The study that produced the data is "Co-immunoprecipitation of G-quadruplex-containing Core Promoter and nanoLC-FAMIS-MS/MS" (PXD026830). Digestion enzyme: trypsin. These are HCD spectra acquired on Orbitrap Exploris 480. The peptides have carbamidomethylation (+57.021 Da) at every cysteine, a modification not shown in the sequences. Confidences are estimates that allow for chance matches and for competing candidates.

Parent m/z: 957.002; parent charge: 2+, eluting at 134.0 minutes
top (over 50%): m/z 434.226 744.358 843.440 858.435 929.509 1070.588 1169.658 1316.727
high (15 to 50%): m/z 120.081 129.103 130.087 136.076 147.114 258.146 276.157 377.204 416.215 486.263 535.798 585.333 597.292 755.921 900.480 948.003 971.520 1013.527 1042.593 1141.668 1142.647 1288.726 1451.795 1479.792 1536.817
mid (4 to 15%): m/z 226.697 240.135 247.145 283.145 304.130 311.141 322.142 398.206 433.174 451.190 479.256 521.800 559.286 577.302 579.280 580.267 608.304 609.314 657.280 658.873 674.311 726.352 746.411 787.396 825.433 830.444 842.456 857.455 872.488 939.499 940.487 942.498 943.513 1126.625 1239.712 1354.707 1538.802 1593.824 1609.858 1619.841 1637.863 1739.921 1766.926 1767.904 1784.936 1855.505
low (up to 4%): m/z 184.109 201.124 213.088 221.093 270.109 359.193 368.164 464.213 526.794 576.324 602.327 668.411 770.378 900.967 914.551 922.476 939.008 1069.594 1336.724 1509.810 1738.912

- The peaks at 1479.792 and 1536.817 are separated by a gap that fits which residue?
  The spacing of 57.025 matches glycine (G), whose residue mass is 57.021.

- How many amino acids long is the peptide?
  Residues: 17.

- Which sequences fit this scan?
  ISSDRDLLAVVFYGTEK - confident

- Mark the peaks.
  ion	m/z
imm. F	120.081
y(1)-H2O	129.103
y(1)-NH3	130.087
imm. Y	136.076
y(1)	147.114
b(2)	201.124
internal YG	221.093
internal VF	247.145
y(2)-H2O	258.146
y(2)	276.157
internal FY-CO	283.145
internal YGT-H2O	304.130
internal FY	311.141
internal YGT	322.142
y(3)-H2O	359.193
internal FYG	368.164
y(3)	377.204
y(4)-H2O	416.215
y(4)	434.226
b(9)++	486.263
b(10)-H2O++	526.794
b(10)++	535.798
b(5)	559.286
b(11)-H2O++	576.324
y(5)-H2O	579.280
y(5)-NH3	580.267
b(11)++	585.333
y(5)	597.292
b(12)++	658.873
b(6)	674.311
y(6)-H2O	726.352
y(6)	744.358
y(13)++	755.921
b(7)-NH3	770.378
b(7)	787.396
a(8)	872.488
b(8)	900.480
y(8)	942.498
prec-H2O++	948.003
b(9)	971.520
y(9)	1013.527
a(10)	1042.593
b(10)	1070.588
y(10)	1126.625
a(11)	1141.668
b(11)	1169.658
y(11)	1239.712
a(12)	1288.726
b(12)	1316.727
y(12)-H2O	1336.724
a(13)	1451.795
b(13)	1479.792
b(14)	1536.817
a(15)	1609.858
b(15)-H2O	1619.841
b(15)	1637.863

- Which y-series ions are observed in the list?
  y1, y2, y3, y4, y5, y6, y8, y9, y10, y11 and y13.

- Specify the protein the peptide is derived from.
  X-ray repair cross-complementing protein 6 (XRCC6, P12956), residues 76 to 92.

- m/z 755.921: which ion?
  m/z: 755.921 | Ion: y(13)++ | Description: the last 13 residues (RDLLAVVFYGTEK), charge 2+